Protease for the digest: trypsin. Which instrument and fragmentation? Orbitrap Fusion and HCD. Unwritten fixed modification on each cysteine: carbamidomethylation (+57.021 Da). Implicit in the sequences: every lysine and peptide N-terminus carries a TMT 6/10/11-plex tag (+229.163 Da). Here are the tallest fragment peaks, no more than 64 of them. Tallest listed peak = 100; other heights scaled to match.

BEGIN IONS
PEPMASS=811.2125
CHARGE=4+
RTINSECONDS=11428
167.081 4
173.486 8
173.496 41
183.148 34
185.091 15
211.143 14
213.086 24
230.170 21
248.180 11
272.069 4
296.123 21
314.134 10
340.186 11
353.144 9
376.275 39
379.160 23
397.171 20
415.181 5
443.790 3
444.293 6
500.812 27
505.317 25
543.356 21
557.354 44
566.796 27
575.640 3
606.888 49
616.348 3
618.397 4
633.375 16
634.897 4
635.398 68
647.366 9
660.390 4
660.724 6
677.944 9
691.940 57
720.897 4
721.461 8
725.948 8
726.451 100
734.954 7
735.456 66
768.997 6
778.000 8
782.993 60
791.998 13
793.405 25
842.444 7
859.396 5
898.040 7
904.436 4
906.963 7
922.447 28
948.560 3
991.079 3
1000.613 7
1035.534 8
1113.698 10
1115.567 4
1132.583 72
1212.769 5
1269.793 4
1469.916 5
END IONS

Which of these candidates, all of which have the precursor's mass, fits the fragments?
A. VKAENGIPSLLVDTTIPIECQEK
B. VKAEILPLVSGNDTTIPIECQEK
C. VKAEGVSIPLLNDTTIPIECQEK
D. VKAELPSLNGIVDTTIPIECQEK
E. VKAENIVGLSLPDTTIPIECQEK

The answer is VKAENIVGLSLPDTTIPIECQEK, option E.

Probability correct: 0.99
Fragment matches: 183.15 int. LP-CO, 185.09 int. PD-CO, 211.14 int. LP, 213.09 int. PD, 230.17 whole tag, 296.12 int. PDT-H2O, 314.13 int. PDT, 340.19 int. PIE, 376.28 y1, 415.18 int. PDTT, 443.79 b4++, 500.81 b5++, 505.32 y2, 557.35 b6++, 566.80 y7++, 606.89 b7++, 616.35 y3-NH3, 633.38 y3, 635.40 b8++, 691.94 b9++, 726.45 b10-H2O++, 735.46 b10++, 782.99 b11-H2O++, 792.00 b11++, 793.41 y4, 898.04 b13++, 904.44 y5-H2O, 922.45 y5, 948.56 b14++, 1000.61 b5, 1035.53 y6, 1113.70 b6, 1115.57 y7-NH3, 1132.58 y7, 1212.77 b7, 1269.79 b8, 1469.92 b10